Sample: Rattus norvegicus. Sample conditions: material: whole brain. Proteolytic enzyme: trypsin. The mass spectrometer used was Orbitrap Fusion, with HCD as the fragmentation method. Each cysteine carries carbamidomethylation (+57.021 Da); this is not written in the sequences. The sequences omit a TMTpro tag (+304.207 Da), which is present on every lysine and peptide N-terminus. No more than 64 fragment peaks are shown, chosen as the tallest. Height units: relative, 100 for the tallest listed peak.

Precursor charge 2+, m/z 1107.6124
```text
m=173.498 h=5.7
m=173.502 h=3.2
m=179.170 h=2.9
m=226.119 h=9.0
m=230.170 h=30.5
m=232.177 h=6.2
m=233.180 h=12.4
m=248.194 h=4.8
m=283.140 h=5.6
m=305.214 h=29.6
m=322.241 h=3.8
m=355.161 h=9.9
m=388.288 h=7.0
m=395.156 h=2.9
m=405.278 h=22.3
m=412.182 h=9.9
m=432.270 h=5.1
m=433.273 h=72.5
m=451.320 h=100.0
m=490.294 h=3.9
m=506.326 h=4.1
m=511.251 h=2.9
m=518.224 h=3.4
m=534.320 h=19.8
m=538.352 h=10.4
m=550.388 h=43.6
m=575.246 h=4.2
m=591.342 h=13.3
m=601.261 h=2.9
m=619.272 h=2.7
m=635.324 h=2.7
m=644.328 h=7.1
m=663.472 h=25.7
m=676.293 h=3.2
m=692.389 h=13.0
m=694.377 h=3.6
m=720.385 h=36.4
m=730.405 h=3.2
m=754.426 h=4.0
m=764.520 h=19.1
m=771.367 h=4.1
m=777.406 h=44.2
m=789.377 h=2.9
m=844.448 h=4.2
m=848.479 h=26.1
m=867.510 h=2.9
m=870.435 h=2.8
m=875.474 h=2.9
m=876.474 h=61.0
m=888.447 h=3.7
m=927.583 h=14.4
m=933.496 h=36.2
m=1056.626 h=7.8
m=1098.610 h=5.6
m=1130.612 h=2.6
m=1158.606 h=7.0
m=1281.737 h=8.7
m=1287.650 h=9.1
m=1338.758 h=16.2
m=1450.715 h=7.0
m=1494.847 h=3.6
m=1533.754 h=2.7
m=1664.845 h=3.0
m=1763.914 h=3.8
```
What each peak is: 451.320: y1, 550.388: y2, 663.472: y3, 764.520: y4, 927.583: y5, 1056.626: y6, 1281.737: y8, 1338.758: y9, 1494.847: y11, 433.273: b1, 534.320: b2, 591.342: b3, 720.385: b4, 777.406: b5, 876.474: b6, 933.496: b7, 1158.606: b9, 1287.650: b10, 1450.715: b11, 1664.845: b13, 1763.914: b14, 1533.754: b12-H2O, 405.278: a1, 506.326: a2, 692.389: a4, 848.479: a6, 1130.612: a9, 1098.610: precursor-H2O^2+, 226.119: internal PQ, 283.140: internal GPQ, 355.161: internal PQE, 412.182: internal GPQE, 518.224: internal PQEY, 619.272: internal PQEYT, 305.214: tag ion
Top candidate: QTGEGVGPQEYTLVK
Match confidence: very strong
Formula: C86[13C]14H162N20[15N]4O31 | Calculated monoisotopic mass: 2213.2189 Da | Precursor error: -3.9 ppm | Share of listed intensity explained: 82% | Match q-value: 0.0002 | Measured neutral mass: 2213.210 Da | Stretches of unproven order: P8-Q9